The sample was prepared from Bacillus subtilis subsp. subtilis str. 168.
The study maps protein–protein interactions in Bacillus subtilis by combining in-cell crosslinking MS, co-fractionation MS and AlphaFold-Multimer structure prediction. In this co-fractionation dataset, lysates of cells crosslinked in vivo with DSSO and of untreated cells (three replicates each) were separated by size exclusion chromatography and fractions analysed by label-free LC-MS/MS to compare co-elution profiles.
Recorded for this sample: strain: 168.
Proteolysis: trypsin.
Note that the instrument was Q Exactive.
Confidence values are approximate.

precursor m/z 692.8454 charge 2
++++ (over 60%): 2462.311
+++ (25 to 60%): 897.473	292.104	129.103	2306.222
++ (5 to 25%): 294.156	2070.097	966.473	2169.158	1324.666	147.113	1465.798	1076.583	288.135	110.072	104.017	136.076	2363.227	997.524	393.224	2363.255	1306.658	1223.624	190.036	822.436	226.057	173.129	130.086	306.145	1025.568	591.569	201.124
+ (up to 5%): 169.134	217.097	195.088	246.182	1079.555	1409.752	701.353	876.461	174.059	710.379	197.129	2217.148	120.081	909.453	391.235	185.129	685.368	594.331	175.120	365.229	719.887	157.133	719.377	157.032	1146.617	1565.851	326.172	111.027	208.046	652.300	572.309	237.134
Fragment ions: y10 at 966.473, b3-H2O at 288.135, imm(Y) at 136.076, b3 at 306.145, b2-H2O at 217.097, y11 at 1079.555, imm(F) at 120.081, y9 at 909.453, y1 at 175.120
Interpretation: FSAIGSGYQ[+0.9840]GGLAR
Conf.: 50%
Observed mass: 1383.676 Da